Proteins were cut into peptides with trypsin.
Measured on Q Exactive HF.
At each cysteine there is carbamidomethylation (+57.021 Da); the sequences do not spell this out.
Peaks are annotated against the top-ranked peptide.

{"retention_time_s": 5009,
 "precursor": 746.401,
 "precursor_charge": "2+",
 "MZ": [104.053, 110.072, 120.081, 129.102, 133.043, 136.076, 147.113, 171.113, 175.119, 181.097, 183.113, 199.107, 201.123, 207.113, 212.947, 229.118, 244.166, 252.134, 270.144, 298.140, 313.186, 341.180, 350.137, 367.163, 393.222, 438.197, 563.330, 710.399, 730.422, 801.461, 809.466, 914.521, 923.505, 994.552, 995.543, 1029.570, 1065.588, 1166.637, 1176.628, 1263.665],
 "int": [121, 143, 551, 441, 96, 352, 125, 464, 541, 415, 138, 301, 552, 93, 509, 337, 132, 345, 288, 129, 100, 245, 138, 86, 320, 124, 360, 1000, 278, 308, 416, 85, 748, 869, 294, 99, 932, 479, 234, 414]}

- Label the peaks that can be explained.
  175.119: y1, 393.222: y3, 563.330: y5, 710.399: y6, 809.466: y7, 923.505: y8, 994.552: y9, 1065.588: y10, 1166.637: y11, 1263.665: y12, 229.118: b2, 201.123: a2, 171.113: internal GI, 181.097: internal PT-H2O, 199.107: internal PT, 252.134: internal PTA-H2O, 270.144: internal PTA, 341.180: internal PTAA, 120.081: F immonium

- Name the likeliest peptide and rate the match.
  #1 LDPTAANVFGIAFR	confident, 99%

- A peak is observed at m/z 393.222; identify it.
  mz=393.222; ion=y3; description=the last 3 residues (AFR), charge 1+

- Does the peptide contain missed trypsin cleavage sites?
  None present.